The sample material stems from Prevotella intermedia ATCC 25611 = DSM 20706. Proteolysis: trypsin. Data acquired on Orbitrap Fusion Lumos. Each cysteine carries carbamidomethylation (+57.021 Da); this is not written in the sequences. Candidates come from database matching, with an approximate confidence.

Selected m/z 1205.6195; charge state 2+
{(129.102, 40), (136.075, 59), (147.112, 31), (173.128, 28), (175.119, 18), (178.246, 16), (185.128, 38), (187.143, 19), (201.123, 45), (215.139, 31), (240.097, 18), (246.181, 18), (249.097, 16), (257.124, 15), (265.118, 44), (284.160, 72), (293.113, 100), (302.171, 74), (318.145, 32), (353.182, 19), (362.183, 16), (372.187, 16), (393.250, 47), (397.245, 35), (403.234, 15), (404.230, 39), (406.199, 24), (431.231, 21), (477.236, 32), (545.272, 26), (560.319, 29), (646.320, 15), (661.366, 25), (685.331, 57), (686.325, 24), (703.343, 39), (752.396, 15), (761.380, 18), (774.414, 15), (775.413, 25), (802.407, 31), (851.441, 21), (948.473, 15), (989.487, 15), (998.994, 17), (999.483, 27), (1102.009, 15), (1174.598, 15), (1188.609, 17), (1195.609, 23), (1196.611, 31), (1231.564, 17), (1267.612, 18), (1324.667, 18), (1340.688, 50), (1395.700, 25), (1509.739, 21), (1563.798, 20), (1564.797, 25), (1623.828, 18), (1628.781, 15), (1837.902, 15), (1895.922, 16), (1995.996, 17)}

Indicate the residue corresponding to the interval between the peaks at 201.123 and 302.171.
Gap of 101.048 observed, consistent with residue mass 101.048 for threonine (T).

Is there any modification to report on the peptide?
Yes. Modification(s): deamidation on Q15.

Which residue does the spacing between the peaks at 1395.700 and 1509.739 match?
That is a gap of 114.039, so it matches asparagine (N) (residue mass 114.043).

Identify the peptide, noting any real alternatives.
#1 SLTITGGGTLNAESQ(+0.98)KNCAIFVK (confidence 90%)
#2 SLTITGGGTLNAESQKN(+0.98)CAIFVK (confidence 5%)

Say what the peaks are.
147.112 y(1)+ | 246.181 y(2)+ | 393.250 y(3)+ | 851.441 y(7)+ | 1195.609 y(10)+ | 1324.667 y(11)+ | 1395.700 y(12)+ | 1509.739 y(13)+ | 1837.902 y(17)+ | 1995.996 y(19)+ | 201.123 b(2)+ | 302.171 b(3)+ | 129.102 y(1)-H2O+ | 989.487 y(19)-H2O++ | 284.160 b(3)-H2O+ | 397.245 b(4)-H2O+ | 173.128 a(2)+ | 1196.611 parent-H2O++ | 372.187 int(Q(+0.98)KN)